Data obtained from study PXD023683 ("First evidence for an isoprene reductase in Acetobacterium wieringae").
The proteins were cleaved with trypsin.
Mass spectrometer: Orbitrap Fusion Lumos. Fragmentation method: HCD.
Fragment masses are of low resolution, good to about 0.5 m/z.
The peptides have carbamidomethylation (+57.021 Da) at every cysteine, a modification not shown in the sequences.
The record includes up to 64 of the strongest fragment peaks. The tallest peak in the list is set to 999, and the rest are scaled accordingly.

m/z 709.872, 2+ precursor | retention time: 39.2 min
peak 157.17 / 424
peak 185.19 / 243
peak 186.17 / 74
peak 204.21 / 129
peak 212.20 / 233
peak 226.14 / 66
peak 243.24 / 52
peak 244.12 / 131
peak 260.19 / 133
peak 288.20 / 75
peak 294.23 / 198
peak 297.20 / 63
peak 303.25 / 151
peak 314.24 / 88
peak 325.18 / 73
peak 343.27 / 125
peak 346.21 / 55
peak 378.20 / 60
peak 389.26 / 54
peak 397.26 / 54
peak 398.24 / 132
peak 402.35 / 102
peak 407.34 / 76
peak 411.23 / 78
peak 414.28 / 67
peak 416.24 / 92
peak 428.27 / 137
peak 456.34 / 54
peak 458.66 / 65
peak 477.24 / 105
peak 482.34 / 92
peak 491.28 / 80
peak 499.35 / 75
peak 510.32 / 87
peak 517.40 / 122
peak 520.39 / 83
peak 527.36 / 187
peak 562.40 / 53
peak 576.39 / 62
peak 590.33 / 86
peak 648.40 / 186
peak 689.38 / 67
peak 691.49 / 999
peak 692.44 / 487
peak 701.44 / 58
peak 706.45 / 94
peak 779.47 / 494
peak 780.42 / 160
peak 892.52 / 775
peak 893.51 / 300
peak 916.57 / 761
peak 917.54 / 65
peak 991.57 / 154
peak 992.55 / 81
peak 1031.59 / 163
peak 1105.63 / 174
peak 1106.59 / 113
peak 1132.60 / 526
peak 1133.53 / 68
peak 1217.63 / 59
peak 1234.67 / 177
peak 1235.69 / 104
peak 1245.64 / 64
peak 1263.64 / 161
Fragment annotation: [(204.21, "y2 +GK"), (303.25, "y3 +V"), (402.35, "y4 +V"), (517.40, "y5 +D"), (648.40, "y6 +M"), (779.47, "y7 +M"), (892.52, "y8 +I"), (991.57, "y9 +V"), (1105.63, "y10 +N"), (1234.67, "y11 +E"), (185.19, "b2 +AI"), (314.24, "b3 +E"), (428.27, "b4 +N"), (527.36, "b5 +V"), (1217.63, "y11-NH3"), (297.20, "b3-NH3"), (411.23, "b4-NH3"), (510.32, "b5-NH3"), (157.17, "a2"), (780.42, "y7 isotope"), (893.51, "y8 isotope"), (992.55, "y9 isotope"), (1106.59, "y10 isotope"), (1235.69, "y11 isotope")]
Interpretation: AIENVIMMDVVGK (almost certain)
Chemical formula: C61H107N15O19S2
Calculated mass: 1417.7309 Da
Share of listed intensity explained: 43%
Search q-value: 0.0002
Residues whose order the peaks leave open: A1-I2, G12-K13